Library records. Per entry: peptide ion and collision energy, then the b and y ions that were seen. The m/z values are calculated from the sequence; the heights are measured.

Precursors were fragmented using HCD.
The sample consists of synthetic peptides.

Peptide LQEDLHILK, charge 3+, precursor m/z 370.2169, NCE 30
147.113 ... 100 (y1); 242.150 ... 21 (b2);
255.674 ... 26 (y4++); 260.197 ... 73 (y2);
312.216 ... 26 (y5++); 368.685 ... 6 (b6++);
369.729 ... 15 (y6++); 373.281 ... 39 (y3);
434.250 ... 6 (y7++); 486.219 ... 3 (b4);
510.340 ... 48 (y4); 623.424 ... 15 (y5);
736.362 ... 8 (b6); 738.451 ... 22 (y6);
849.446 ... 2 (b7); 867.493 ... 7 (y7)

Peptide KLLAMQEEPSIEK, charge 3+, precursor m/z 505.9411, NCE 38
147.113 ... 15 (y1); 242.186 ... 5 (b2);
276.155 ... 29 (y2); 287.166 ... 20 (y5++);
355.270 ... 16 (b3); 389.239 ... 17 (y3);
426.307 ... 55 (b4); 476.271 ... 26 (y4);
557.348 ... 35 (b5); 573.324 ... 100 (y5);
685.407 ... 10 (b6); 702.367 ... 9 (y6);
814.449 ... 9 (b7); 831.409 ... 12 (y7);
959.468 ... 1 (y8)

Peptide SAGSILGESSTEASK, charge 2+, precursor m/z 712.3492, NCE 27
147.113 ... 1 (y1); 159.076 ... 7 (b2);
216.098 ... 5 (b3); 234.145 ... 4 (y2);
303.130 ... 16 (b4); 305.182 ... 5 (y3);
416.214 ... 15 (b5); 434.225 ... 2 (y4);
504.746 ... 3 (y10++); 529.298 ... 7 (b6);
535.272 ... 3 (y5); 561.288 ... 1 (y11++);
586.320 ... 1 (b7); 622.304 ... 6 (y6);
633.315 ... 2 (y13++); 709.336 ... 15 (y7);
715.362 ... 1 (b8); 838.379 ... 13 (y8);
895.400 ... 100 (y9); 990.474 ... 3 (b11);
1008.484 ... 69 (y10); 1121.568 ... 11 (y11);
1208.600 ... 2 (y12); 1265.622 ... 5 (y13)

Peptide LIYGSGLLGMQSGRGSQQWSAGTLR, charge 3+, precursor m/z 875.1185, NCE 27
175.119 ... 4 (y1); 227.175 ... 30 (b2);
390.239 ... 4 (b3); 446.272 ... 3 (y4);
447.260 ... 3 (b4); 591.314 ... 5 (b6);
604.341 ... 4 (y6); 702.361 ... 5 (y13++);
704.398 ... 4 (b7); 745.877 ... 10 (y14++);
790.421 ... 4 (y7); 809.906 ... 12 (y15++);
817.482 ... 3 (b8); 875.426 ... 44 (y16++);
903.937 ... 82 (y17++); 918.479 ... 3 (y8);
960.479 ... 48 (y18++); 1017.021 ... 11 (y19++);
1045.532 ... 27 (y20++); 1046.538 ... 14 (y9);
1089.048 ... 21 (y21++); 1089.542 ... 23 (b21++);
1117.558 ... 51 (y22++); 1118.052 ... 62 (b22++);
1190.591 ... 11 (y11); 1199.090 ... 100 (y23++);
1255.632 ... 4 (y24++)

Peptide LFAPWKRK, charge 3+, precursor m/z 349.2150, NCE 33
147.113 ... 22 (y1); 261.160 ... 3 (b2);
303.214 ... 16 (y2); 309.198 ... 6 (y4++);
357.724 ... 100 (y5++); 393.243 ... 16 (y6++);
431.309 ... 38 (y3); 466.777 ... 4 (y7++);
617.388 ... 72 (y4); 714.441 ... 66 (y5);
785.478 ... 4 (y6)

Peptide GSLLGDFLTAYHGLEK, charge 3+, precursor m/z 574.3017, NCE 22
145.061 ... 2 (b2); 258.145 ... 10 (b3);
371.229 ... 8 (b4); 516.280 ... 2 (y9++);
583.320 ... 1 (y5); 589.814 ... 3 (y10++);
647.327 ... 5 (y11++); 666.833 ... 1 (b13++);
675.838 ... 100 (y12++); 732.380 ... 62 (y13++);
746.383 ... 1 (y6); 788.922 ... 15 (y14++);
817.420 ... 1 (y7); 918.468 ... 3 (y8)

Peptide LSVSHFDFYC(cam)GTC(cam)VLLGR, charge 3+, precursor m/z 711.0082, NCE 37
175.119 ... 42 (y1); 201.123 ... 16 (b2);
232.140 ... 39 (y2); 345.224 ... 42 (y3);
458.309 ... 79 (y4); 524.283 ... 9 (b5);
557.377 ... 67 (y5); 671.351 ... 18 (b6);
717.408 ... 69 (y6); 786.378 ... 39 (b7);
818.455 ... 26 (y7); 875.477 ... 100 (y8);
933.446 ... 42 (b8); 1035.507 ... 45 (y9);
1096.510 ... 27 (b9)

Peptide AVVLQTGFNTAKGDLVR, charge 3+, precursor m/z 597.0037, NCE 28
171.113 ... 53 (b2); 175.119 ... 8 (y1);
270.181 ... 47 (b3); 274.187 ... 2 (y2);
344.211 ... 1 (y6++); 383.265 ... 7 (b4);
387.271 ... 9 (y3); 430.253 ... 2 (y8++);
487.275 ... 5 (y9++); 559.320 ... 14 (y5);
560.809 ... 6 (y10++); 589.320 ... 42 (y11++);
612.372 ... 1 (b6); 639.844 ... 100 (y12++);
687.415 ... 8 (y6); 703.873 ... 92 (y13++);
758.452 ... 6 (y7); 760.415 ... 98 (y14++);
809.949 ... 65 (y15++); 816.461 ... 2 (b8);
859.500 ... 6 (y8); 930.504 ... 1 (b9);
973.543 ... 5 (y9); 1120.611 ... 2 (y10);
1177.632 ... 4 (y11); 1278.680 ... 6 (y12)

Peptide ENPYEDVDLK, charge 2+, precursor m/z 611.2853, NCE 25
147.113 ... 3 (y1); 244.093 ... 16 (b2);
260.197 ... 12 (y2); 375.224 ... 4 (y3);
474.292 ... 4 (y4); 489.743 ... 100 (y8++);
546.764 ... 3 (y9++); 589.319 ... 10 (y5);
718.362 ... 11 (y6); 881.425 ... 7 (y7);
978.478 ... 31 (y8)

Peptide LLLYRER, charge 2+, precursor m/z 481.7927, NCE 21
175.119 ... 82 (y1); 227.175 ... 49 (b2);
340.259 ... 13 (b3); 368.709 ... 22 (y5++);
425.251 ... 35 (y6++); 460.263 ... 27 (y3);
623.326 ... 23 (y4); 736.410 ... 22 (y5);
788.466 ... 100 (b6)

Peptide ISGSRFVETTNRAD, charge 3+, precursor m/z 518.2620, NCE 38
134.045 ... 2 (y1); 201.123 ... 5 (b2);
361.183 ... 1 (y3); 475.226 ... 3 (y4);
576.274 ... 5 (y5); 596.801 ... 1 (b11++);
604.805 ... 2 (y10++); 648.346 ... 3 (b6);
676.831 ... 32 (y12++); 677.321 ... 30 (y6);
720.347 ... 100 (y13++); 806.364 ... 6 (y7);
905.432 ... 3 (y8); 1052.501 ... 4 (y9)

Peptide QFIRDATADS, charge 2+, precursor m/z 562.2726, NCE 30
106.050 ... 55 (y1); 221.077 ... 100 (y2);
276.134 ... 15 (b2); 292.114 ... 11 (y3);
731.383 ... 17 (b6); 735.327 ... 20 (y7);
832.431 ... 36 (b7); 848.411 ... 41 (y8);
903.468 ... 44 (b8); 995.479 ... 11 (y9);
1018.495 ... 27 (b9)

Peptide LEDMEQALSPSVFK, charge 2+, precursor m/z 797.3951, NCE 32
147.113 ... 11 (y1); 243.134 ... 35 (b2);
294.181 ... 38 (y2); 358.161 ... 100 (b3);
393.250 ... 8 (y3); 480.282 ... 6 (y4);
489.201 ... 8 (b4); 577.334 ... 98 (y5);
618.244 ... 7 (b5); 664.366 ... 89 (y6);
746.303 ... 3 (b6); 777.451 ... 51 (y7);
817.340 ... 8 (b7); 848.488 ... 63 (y8);
930.424 ... 1 (b8); 976.546 ... 40 (y9);
1017.456 ... 1 (b9); 1105.589 ... 34 (y10);
1236.629 ... 12 (y11); 1351.656 ... 25 (y12);
1480.699 ... 3 (y13)